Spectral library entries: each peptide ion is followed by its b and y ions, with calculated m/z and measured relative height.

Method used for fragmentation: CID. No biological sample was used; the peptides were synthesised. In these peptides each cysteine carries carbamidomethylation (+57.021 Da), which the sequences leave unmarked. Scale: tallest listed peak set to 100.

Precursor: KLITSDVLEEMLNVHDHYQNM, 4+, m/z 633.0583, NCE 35
242.186	1	b2+
264.101	3	y2+
272.179	1	b5++
315.461	1	y7+++
329.692	1	b6++
348.484	1	y8+++
355.270	3	b3+
379.226	3	b7++
386.498	1	y9+++
392.160	2	y3+
404.158	1	y6++
424.193	1	y10+++
435.768	12	b8++
456.318	2	b4+
472.688	2	y7++
500.290	10	b9++
510.887	3	y12+++
522.222	2	y8++
543.350	10	b5+
553.901	10	y13+++
555.223	4	y4+
564.811	14	b10++
574.975	5	b15+++
579.243	11	y9++
591.596	31	y14+++
613.317	4	b16+++
624.619	10	y15+++
630.331	1	b11++
658.377	13	b6+
686.873	3	b12++
691.972	4	y17+++
692.282	4	y5+
701.306	31	y11++
713.358	2	b18+++
725.654	4	y18+++
757.445	67	b7+
763.349	2	y19+++
765.827	66	y12++
793.429	1	b14++
801.044	5	y20+++
807.309	2	y6+
830.348	100	y13++
870.529	17	b8+
886.890	34	y14++
919.472	1	b16++
936.424	1	y15++
944.368	1	y7+
993.938	1	y16++
999.572	3	b9+
1037.454	1	y17++
1043.436	1	y8+
1069.533	1	b18++
1087.978	1	y18++
1128.615	2	b10+
1133.562	1	b19++
1144.520	1	y19++
1157.479	1	y9+
1190.584	1	b20++
1259.655	1	b11+
1401.604	1	y11+
1585.851	1	b14+

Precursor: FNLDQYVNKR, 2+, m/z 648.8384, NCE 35
262.119	48	b2+
303.214	6	y2+
340.198	1	y5++
375.203	10	b3+
404.227	12	y6++
417.257	33	y3+
461.741	14	y7++
490.230	30	b4+
516.325	31	y4+
518.283	83	y8++
575.304	27	y9++
618.288	12	b5+
679.389	49	y5+
781.352	7	b6+
807.447	100	y6+
880.420	6	b7+
922.474	77	y7+
994.463	2	b8+
1035.558	32	y8+
1122.558	2	b9+
1149.601	4	y9+

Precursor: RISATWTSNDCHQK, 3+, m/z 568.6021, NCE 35
179.116	1	b3++
206.619	1	y3++
265.158	1	b5++
270.192	4	b2+
275.171	10	y2+
286.634	13	y4++
344.148	7	y5++
357.224	3	b3+
358.198	6	b6++
401.169	12	y6++
408.722	9	b7++
412.230	9	y3+
428.262	12	b4+
444.685	31	y7++
452.238	3	b8++
495.209	37	y8++
509.259	2	b9++
529.309	63	b5+
566.773	1	b10++
572.261	4	y4+
588.249	8	y9++
646.788	1	b11++
687.288	50	y5+
715.318	100	b12++
715.389	100	b6+
717.807	5	y12++
774.349	4	y13++
779.347	50	b13++
801.331	37	y6+
816.436	25	b7+
888.363	58	y7+
903.468	10	b8+
989.411	20	y8+
1017.511	2	b9+
1132.538	8	b10+
1175.490	1	y9+
1276.537	1	y10+
1292.569	4	b11+
1347.575	1	y11+
1429.628	1	b12+
1434.607	1	y12+

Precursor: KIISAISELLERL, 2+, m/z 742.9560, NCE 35
242.186	4	b2+
288.203	8	y2+
355.270	12	b3+
357.231	3	b7++
417.246	14	y3+
430.248	1	y7++
442.302	5	b4+
478.295	4	b9++
513.340	22	b5+
522.308	1	y9++
530.330	24	y4+
599.358	5	b11++
622.366	1	y11++
626.424	35	b6+
643.414	27	y5+
677.409	88	b12++
713.456	10	b7+
772.456	25	y6+
842.498	15	b8+
859.488	100	y7+
955.582	17	b9+
972.572	71	y8+
1043.609	36	y9+
1068.666	15	b10+
1130.642	87	y10+
1197.709	12	b11+
1243.726	94	y11+
1353.810	1	b12+
1356.810	30	y12+